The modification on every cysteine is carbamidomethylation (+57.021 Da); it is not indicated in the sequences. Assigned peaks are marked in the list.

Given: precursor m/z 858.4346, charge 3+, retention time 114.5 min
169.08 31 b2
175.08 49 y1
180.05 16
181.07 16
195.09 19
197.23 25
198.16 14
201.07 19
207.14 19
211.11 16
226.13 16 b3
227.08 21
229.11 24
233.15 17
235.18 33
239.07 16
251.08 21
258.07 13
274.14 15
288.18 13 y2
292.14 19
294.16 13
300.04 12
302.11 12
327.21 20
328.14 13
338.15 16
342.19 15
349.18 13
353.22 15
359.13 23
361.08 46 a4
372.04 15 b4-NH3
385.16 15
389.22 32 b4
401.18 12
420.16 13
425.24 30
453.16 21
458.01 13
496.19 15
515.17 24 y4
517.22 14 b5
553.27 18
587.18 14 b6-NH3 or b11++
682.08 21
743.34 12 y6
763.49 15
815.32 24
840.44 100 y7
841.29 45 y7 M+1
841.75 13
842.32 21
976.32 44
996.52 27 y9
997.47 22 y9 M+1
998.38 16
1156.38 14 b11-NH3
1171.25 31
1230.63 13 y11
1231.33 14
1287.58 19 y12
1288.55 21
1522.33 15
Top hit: AN[Ammonia-loss]GYQSLHTSMIGPHGVPVEVQIR (70%)
Measured neutral mass: 2572.282 Da

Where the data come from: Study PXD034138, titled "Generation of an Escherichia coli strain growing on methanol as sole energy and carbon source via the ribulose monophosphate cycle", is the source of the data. Sample origin: Escherichia coli. Sample details: material: cells. Enzyme: trypsin. Spectra from Orbitrap Fusion Lumos. Fragments were measured at unit resolution, so match them within 0.5 m/z.